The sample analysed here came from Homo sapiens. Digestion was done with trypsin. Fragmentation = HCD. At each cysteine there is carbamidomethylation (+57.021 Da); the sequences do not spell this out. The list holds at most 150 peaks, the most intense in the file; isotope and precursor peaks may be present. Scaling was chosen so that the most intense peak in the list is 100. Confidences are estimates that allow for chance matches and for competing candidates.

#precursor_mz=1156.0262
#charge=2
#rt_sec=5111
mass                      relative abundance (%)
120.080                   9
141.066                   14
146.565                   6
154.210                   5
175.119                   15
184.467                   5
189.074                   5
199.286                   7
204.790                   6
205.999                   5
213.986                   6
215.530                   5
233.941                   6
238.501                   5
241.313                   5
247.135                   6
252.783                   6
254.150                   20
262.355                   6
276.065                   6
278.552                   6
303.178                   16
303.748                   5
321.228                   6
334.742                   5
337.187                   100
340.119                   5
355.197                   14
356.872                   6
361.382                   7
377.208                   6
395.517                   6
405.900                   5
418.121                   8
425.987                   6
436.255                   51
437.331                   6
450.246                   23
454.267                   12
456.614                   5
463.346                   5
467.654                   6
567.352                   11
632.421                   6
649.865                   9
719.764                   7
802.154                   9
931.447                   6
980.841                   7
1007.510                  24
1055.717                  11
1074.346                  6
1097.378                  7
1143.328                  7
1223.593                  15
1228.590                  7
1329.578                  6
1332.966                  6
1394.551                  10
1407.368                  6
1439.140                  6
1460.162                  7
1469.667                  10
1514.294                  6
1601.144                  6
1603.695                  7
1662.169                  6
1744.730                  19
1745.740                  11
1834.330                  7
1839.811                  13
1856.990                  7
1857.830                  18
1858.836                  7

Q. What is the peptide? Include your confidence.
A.
- (carb)-PLTVLCDMDTDGGGWTVFQR	99%

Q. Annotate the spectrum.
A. 175.119 = y1, 303.178 = y2, 450.246 = y3, 1007.510 = y9, 1223.593 = y11, 1469.667 = y13, 1744.730 = y15, 141.066 = b1, 254.150 = b2, 355.197 = b3, 454.267 = b4, 567.352 = b5, 1839.811 = y16-H2O, 337.187 = b3-H2O, 436.255 = b4-H2O, 276.065 = int(CD), 120.080 = immonium F, 1745.740 = y15 isotope

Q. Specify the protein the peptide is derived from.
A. Ficolin-1 (FCN1, O00602), residues 141 to 160; the same sequence is also encoded elsewhere (other genes: 1).